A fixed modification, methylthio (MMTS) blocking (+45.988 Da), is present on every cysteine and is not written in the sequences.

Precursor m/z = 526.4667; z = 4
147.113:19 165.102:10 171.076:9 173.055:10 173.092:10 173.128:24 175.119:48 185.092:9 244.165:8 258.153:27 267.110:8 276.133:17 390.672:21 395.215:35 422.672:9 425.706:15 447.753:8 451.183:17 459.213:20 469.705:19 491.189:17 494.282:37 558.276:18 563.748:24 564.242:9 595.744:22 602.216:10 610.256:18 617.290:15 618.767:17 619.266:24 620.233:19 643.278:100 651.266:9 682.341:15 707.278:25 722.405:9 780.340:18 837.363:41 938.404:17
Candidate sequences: {"YGDGGSTFQSTTGHCVHM[+15.9949]R": 0.90}
Modifications: oxidation on M18
Chemical formula: C85H127N27O30S3
Precursor mass error: -1.3 ppm
Matched intensity: 59%
Bonds covered: 7 of 18
Protein: Heterogeneous nuclear ribonucleoprotein H (HNRNPH1, P31943)
Residues: 276-294
Order not fixed by the main ion series: Y1-Q9, S10-T12, H17-M18
What each peak is: 175.119 y1+, 459.213 y3+, 558.276 y4+, 707.278 y5+, 422.672 y6++, 451.183 y7++, 595.744 y10++, 395.215 y3-CH4SO+, 494.282 y4-CH4SO+, 643.278 y5-CH4SO+, 780.340 y6-CH4SO+, 390.672 y6-CH4SO++, 837.363 y7-CH4SO+, 938.404 y8-CH4SO+, 563.748 y10-CH4SO++, 651.266 y11-NH3++, 620.233 b7-H2O+

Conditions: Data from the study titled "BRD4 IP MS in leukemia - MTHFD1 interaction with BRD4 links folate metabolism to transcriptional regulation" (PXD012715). The sample was taken from Homo sapiens. Sample conditions: strain: MV4-11; material: nuclear extract of leukemia cells; treatment: anti-BRD4 pull-down; extract: BRD4 immunopurification, on-bead digest. The peptides come from proteins digested with trypsin. Spectra were recorded on Q Exactive using HCD fragmentation.